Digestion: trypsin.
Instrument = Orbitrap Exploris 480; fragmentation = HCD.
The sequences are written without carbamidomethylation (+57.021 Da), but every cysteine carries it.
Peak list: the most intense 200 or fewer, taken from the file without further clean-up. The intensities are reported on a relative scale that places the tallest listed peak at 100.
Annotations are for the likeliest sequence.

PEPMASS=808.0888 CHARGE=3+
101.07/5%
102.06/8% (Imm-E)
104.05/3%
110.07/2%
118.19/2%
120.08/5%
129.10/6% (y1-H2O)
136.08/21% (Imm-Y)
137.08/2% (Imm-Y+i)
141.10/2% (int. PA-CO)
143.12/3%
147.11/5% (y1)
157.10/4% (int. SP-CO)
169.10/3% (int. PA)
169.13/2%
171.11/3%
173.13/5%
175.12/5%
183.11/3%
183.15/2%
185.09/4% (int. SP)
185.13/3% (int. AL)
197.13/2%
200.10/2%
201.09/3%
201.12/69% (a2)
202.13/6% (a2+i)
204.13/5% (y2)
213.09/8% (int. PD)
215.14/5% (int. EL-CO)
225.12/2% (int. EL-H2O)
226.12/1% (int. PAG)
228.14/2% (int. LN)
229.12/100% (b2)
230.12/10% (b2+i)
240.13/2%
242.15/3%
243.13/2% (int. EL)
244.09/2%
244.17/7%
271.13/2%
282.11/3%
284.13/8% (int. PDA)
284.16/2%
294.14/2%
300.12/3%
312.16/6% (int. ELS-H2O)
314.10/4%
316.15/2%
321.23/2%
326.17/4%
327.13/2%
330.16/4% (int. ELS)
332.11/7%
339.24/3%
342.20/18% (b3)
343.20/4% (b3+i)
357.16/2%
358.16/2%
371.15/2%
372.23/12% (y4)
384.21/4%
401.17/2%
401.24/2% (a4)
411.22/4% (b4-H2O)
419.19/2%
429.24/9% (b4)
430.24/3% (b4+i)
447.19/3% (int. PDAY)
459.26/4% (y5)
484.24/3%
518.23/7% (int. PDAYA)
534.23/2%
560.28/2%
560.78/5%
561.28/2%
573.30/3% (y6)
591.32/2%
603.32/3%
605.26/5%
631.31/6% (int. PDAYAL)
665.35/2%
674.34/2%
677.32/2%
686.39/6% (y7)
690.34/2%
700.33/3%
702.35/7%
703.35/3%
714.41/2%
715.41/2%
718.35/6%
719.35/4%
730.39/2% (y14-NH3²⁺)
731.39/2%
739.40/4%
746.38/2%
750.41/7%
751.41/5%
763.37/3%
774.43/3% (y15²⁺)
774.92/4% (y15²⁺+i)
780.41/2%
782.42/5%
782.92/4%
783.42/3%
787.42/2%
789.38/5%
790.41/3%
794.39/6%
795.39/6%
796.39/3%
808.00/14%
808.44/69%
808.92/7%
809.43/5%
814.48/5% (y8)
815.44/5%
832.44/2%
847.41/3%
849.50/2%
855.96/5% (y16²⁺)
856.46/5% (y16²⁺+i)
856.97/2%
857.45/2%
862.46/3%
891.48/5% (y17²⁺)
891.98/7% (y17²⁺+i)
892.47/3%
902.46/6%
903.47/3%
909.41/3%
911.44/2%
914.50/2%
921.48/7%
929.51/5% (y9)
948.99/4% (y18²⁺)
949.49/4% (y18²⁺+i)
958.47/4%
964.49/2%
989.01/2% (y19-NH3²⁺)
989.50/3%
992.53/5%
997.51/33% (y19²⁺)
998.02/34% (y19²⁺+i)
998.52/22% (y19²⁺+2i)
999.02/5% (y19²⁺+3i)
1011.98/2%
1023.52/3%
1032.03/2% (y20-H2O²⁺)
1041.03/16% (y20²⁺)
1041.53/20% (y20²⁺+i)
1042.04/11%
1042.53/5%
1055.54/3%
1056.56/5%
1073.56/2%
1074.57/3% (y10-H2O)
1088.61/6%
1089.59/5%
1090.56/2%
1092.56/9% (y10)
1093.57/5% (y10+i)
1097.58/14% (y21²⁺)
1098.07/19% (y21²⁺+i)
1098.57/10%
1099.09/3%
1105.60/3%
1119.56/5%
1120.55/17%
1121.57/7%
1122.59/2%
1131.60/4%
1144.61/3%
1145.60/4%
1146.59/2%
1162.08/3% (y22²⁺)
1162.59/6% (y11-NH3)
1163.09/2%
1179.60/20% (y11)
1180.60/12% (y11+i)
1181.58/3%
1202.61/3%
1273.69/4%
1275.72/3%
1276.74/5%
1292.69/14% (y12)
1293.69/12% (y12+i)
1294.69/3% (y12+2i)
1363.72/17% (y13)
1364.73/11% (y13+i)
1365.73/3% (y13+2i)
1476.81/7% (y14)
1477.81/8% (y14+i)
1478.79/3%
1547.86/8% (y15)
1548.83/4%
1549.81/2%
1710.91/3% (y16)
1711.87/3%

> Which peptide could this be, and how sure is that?
VELSPDAYALALSYDKLNSPAGK
Confidence: 0.99

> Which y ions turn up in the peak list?
y1, y2, y4, y5, y6, y7, y8, y9, y10, y11, y12, y13, y14, y15, y16, y17, y18, y19, y20, y21 and y22.

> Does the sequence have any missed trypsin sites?
1, on the C-terminal side of K16.

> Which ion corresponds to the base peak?
Assignment for m/z 229.12: b2, i.e. the first 2 residues (VE), charge 1+.